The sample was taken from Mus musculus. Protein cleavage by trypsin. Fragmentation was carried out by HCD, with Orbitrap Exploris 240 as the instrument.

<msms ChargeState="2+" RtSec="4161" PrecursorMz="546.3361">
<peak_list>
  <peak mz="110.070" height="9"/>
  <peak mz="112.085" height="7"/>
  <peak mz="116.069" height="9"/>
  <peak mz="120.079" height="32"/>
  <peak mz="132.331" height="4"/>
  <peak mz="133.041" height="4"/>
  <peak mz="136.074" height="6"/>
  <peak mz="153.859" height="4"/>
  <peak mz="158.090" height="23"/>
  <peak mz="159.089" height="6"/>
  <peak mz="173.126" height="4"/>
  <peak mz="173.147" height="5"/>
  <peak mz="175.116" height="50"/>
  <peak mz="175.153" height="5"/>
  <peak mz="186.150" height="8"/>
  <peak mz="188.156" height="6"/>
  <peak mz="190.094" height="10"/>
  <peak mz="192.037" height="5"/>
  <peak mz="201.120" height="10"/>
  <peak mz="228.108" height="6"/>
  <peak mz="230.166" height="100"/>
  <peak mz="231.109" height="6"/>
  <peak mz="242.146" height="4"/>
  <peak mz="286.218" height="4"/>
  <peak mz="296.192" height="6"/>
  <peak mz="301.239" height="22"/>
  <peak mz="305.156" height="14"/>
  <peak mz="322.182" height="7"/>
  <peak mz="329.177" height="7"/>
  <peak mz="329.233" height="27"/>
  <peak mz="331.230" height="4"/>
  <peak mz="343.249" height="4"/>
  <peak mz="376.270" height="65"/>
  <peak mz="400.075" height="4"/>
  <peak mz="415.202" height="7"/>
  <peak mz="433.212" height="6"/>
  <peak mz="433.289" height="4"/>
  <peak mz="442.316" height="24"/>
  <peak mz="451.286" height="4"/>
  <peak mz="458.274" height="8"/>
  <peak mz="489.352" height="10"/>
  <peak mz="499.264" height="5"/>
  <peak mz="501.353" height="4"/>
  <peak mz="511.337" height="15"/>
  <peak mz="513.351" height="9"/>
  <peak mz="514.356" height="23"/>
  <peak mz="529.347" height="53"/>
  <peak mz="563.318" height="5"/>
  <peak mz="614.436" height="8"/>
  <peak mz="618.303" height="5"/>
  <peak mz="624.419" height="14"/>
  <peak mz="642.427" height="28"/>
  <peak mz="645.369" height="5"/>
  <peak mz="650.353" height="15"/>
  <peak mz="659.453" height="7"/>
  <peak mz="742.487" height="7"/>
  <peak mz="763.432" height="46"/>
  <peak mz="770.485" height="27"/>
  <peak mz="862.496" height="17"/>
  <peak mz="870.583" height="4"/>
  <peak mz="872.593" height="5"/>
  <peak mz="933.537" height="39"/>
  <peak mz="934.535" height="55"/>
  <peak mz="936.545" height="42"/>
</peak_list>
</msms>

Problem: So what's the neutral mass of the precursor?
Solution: 1090.658 Da = 2 × (m/z − 1.00728).

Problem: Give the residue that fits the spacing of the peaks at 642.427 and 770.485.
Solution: It works out to 128.058, which fits glutamine (Q) (residue mass 128.059).

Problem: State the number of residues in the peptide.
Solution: Residue count: 7.

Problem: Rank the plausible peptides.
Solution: [TMT6plex]-VLSLQFR
Reliability: 99%
Next best: nothing close

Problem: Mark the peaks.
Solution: 112.09 -> immonium R-NH3; 120.08 -> immonium F; 158.09 -> y1-NH3; 173.13 -> internal LS-CO; 175.12 -> y1; 201.12 -> internal LS; 230.17 -> tag ion; 242.15 -> internal LQ; 301.24 -> a1; 305.16 -> y2-NH3; 322.18 -> y2; 329.18 -> internal SLQ; 329.23 -> b1; 433.21 -> y3-NH3; 442.32 -> b2; 501.35 -> a3; 511.34 -> b3-H2O; 529.35 -> b3; 563.32 -> y4; 614.44 -> a4; 624.42 -> b4-H2O; 642.43 -> b4; 650.35 -> y5; 742.49 -> a5; 763.43 -> y6; 770.49 -> b5

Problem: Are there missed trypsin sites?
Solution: Zero.

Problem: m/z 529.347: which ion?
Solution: m/z 529.347 is due to b3, that is, the first 3 residues (VLS), charge 1+.

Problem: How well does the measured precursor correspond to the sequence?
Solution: The calculated m/z equals 546.3424; accordingly, the error equals -11.5 ppm.

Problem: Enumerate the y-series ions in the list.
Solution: y1, y2, y4, y5 and y6.